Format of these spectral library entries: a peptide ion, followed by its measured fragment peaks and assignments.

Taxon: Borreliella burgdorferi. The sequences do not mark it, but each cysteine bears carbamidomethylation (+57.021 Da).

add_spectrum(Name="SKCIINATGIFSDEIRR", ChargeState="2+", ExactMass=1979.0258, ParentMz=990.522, peakList=[(120.081,134,"immonium F"),(129.103,305),(175.119,645,"y1"),(216.135,253,"b2"),(246.128,181,"internal CI-CO"),(274.123,188,"internal CI"),(358.155,87,"b3-H2O"),(376.166,417,"b3"),(387.207,83,"internal CII"),(413.205,171),(430.213,140),(444.306,144,"y3"),(461.256,92,"a4"),(466.231,109),(489.251,345,"b4"),(556.323,111,"y4-NH3"),(573.348,466,"y4"),(579.316,110),(602.335,182,"b5"),(610.295,74),(711.344,177),(802.945,110,"y14²⁺"),(874.407,239),(882.959,196,"y15²⁺"),(883.461,244,"y15²⁺ iso1"),(905.451,147,"y7-NH3"),(922.478,84,"y7"),(940.912,344),(945.018,91),(945.516,155),(968.510,111),(973.505,232),(975.518,79),(981.517,299,"parent-H2O²⁺"),(982.014,999,"parent-NH3²⁺"),(1002.503,198),(1019.526,73),(1053.958,191),(1075.555,179,"y9-NH3"),(1092.581,145,"y9"),(1117.530,154),(1133.595,87),(1176.604,306,"y10-NH3"),(1193.629,182,"y10"),(1204.609,135),(1222.612,138),(1247.638,182,"y11-NH3"),(1264.634,108),(1265.664,73),(1318.677,107),(1336.691,126),(1360.699,92,"y12-H2O"),(1361.684,449,"y12-NH3"),(1378.708,236,"y12"),(1407.695,159,"b13"),(1424.628,117),(1431.759,90),(1474.769,303,"y13-NH3"),(1491.793,199,"y13"),(1525.675,135),(1587.846,110,"y14-NH3"),(1747.878,79,"y15-NH3"),(1805.922,200,"b16"),(1823.930,138)])
Probability correct: 0.99

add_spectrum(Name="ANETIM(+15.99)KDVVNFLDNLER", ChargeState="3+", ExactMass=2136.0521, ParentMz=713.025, peakList=[(110.071,263),(120.081,591,"immonium F"),(129.102,741),(136.076,299),(141.066,116),(143.118,157),(147.113,154),(169.061,168,"b2-NH3"),(171.113,132),(173.128,228),(175.119,366,"y1"),(178.214,132),(183.150,125),(186.087,334,"b2"),(197.129,108,"internal TI-H2O"),(201.123,248,"internal LD-CO"),(211.144,104),(212.103,93),(213.087,104),(214.119,101,"internal VN"),(215.139,113,"internal TI"),(217.133,95),(226.119,126),(228.134,148,"internal NL"),(229.119,119,"internal LD"),(233.165,121),(234.124,132,"internal NF-CO"),(240.135,102),(244.093,102,"internal NE"),(258.145,167),(262.119,103,"internal NF"),(276.139,95,"internal M(+15.99)K"),(298.104,99,"b3-NH3"),(303.178,182),(315.131,98,"b3"),(315.204,99),(460.213,127,"b8²⁺"),(468.247,99),(486.258,97),(495.750,123),(531.290,518,"y4"),(600.299,260),(646.317,966,"y5"),(695.365,121),(696.354,117),(759.401,792,"y6"),(780.379,97),(813.391,122),(867.394,102),(906.469,537,"y7"),(919.421,278,"b8"),(954.490,111,"b9-CH4SO"),(966.547,126),(967.552,259),(1003.487,231,"y8-NH3"),(1004.475,126,"y8-NH3 iso1"),(1018.491,325,"b9"),(1020.512,999,"y8"),(1054.583,191),(1117.550,117,"b10"),(1119.579,348,"y9"),(1130.545,102),(1218.646,109,"y10"),(1333.674,241,"y11")])
Probability correct: 0.99

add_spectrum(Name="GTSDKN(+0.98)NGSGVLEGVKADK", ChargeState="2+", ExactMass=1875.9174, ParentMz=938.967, peakList=[(129.102,999,"y1-H2O"),(130.086,87,"y1-NH3"),(147.113,145,"y1"),(159.076,131,"b2"),(178.210,348),(226.119,171),(228.098,119,"b3-H2O"),(244.129,177,"y2-H2O"),(262.140,240,"y2"),(313.151,77,"internal SDK-H2O"),(315.166,117,"y3-H2O"),(331.161,80,"internal SDK"),(333.177,542,"y3"),(343.125,80,"b4-H2O"),(383.193,116),(426.162,130),(443.262,167,"y4-H2O"),(461.272,595,"y4"),(585.264,76),(586.248,219,"b6-H2O"),(600.298,85),(604.259,249,"b6"),(617.363,465,"y6"),(718.302,202,"b7"),(728.394,86,"y7-H2O"),(746.406,335,"y7"),(749.897,76,"y15-H2O²⁺"),(758.906,234,"y15²⁺"),(775.327,105,"b8"),(808.400,128,"b17²⁺"),(816.422,152,"y16²⁺"),(856.909,79,"b18-H2O²⁺"),(859.492,358,"y8"),(859.935,167,"y17²⁺"),(862.361,83,"b9"),(865.916,238,"b18²⁺"),(874.917,79),(906.430,85),(912.445,91),(919.384,86,"b10"),(920.965,81),(921.456,163),(929.963,517,"parent-H2O²⁺"),(930.459,661,"parent-NH3²⁺"),(983.404,78),(1015.581,264,"y10"),(1018.448,229,"b11"),(1102.613,170,"y11"),(1113.528,76,"b12-H2O"),(1127.572,108),(1131.532,168,"b12"),(1159.632,596,"y12"),(1235.587,120),(1242.583,144),(1260.573,229,"b13"),(1273.675,351,"y13"),(1317.591,128,"b14"),(1364.641,132),(1370.681,127,"y14-H2O"),(1388.700,695,"y14"),(1398.651,86,"b15-H2O"),(1399.655,108,"b15-H2O iso1"),(1416.663,247,"b15"),(1544.760,84,"b16")])
Probability correct: 0.90
Other candidates: GTSDKNN(+0.98)GSGVLEGVKADK (0.05)